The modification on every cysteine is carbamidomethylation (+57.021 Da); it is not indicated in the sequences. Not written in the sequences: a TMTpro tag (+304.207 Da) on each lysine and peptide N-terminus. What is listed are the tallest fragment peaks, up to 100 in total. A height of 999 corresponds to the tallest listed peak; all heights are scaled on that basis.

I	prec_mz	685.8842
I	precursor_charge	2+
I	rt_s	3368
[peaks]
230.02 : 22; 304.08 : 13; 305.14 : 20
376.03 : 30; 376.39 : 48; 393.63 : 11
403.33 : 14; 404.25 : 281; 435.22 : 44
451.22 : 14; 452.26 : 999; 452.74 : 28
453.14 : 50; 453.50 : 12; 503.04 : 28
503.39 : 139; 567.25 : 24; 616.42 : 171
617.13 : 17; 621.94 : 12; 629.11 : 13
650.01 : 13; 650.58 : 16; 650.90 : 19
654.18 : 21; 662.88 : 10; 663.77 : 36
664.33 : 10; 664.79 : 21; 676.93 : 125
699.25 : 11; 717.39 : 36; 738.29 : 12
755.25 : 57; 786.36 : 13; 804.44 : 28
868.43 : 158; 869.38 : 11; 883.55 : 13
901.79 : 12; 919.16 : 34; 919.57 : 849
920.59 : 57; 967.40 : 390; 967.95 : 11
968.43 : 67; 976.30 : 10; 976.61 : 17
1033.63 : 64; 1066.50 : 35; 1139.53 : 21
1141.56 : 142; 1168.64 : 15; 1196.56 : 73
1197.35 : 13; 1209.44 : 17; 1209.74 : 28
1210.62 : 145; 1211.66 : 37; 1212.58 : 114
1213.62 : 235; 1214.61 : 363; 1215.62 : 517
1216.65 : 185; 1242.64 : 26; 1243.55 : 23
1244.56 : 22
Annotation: 376.39 a1+ | 404.25 b1+ | 435.22 y4-NH3+ | 452.26 y4+ | 503.39 b2+ | 567.25 y5+ | 616.42 b3+ | 654.18 y6+ | 676.93 precursor-H2O++ | 717.39 b4+ | 755.25 y7+ | 804.44 b5+ | 868.43 y8+ | 869.38 y8+ isotope | 919.57 b6+ | 920.59 b6+ isotope | 967.40 y9+ | 976.61 b7+ | 1033.63 b8+ | 1196.56 b9+
Candidate sequences:
#1 VVITSDGGYR, probability 99%
Elemental formula: C54[13C]7H100N14[15N]2O19
Monoisotopic mass: 1369.7526 Da
Share of listed intensity explained: 59%
Backbone bonds with an ion: 9 of 9
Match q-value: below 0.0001
Protein: Acetyl-coenzyme A synthetase (acsA, A0A291QD06)
Organism: Streptomyces formicae
Neutral mass: 1369.754 Da

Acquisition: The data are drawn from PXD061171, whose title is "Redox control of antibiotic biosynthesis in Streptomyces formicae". Species: Streptomyces formicae. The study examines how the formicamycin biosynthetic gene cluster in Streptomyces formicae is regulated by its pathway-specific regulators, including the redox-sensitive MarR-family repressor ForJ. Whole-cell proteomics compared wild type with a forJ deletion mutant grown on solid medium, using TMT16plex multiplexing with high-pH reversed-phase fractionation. The sample: material: whole-cell biomass; medium: SFM agar; time: 5 days growth. Protease for the digest: trypsin. The spectra come from Orbitrap Eclipse, and fragmentation was by CID. Expect fragment mass errors of up to 0.5 m/z.